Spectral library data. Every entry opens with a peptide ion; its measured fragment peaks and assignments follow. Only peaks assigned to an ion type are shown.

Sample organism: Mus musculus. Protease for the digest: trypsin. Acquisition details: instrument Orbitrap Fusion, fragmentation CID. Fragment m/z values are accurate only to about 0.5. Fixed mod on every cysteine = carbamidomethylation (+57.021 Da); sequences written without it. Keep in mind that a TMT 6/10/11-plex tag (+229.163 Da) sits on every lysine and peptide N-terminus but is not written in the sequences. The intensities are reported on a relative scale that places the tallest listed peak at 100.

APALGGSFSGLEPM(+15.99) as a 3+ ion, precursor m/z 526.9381
[166.2,4] y(1)
[263.2,100] y(2)
[301.3,4] b(1)
[374.2,4] y(3)-18
[383.4,6] b(7)-18^2
[392.2,10] y(3)
[451.3,2] b(3)-18
[456.9,23] b(8)-18^2
[465.9,8] b(8)^2
[469.3,2] b(3)
[505.4,11] y(4)
[506.3,3] y(4) 13C
[509.3,31] b(9)^2
[562.3,31] y(5)
[563.4,2] y(5) 13C
[582.5,10] b(4)
[594.4,18] b(11)^2
[639.5,5] b(5)
[649.5,74] y(6)
[650.5,8] y(6) 13C
[658.9,15] b(12)^2
[696.5,8] b(6)
[765.5,9] b(7)-18
[783.5,13] b(7)
[796.5,6] y(7)
[797.5,2] y(7) 13C
[883.5,2] y(8)
[930.6,3] b(8)
Posterior probability: 0.99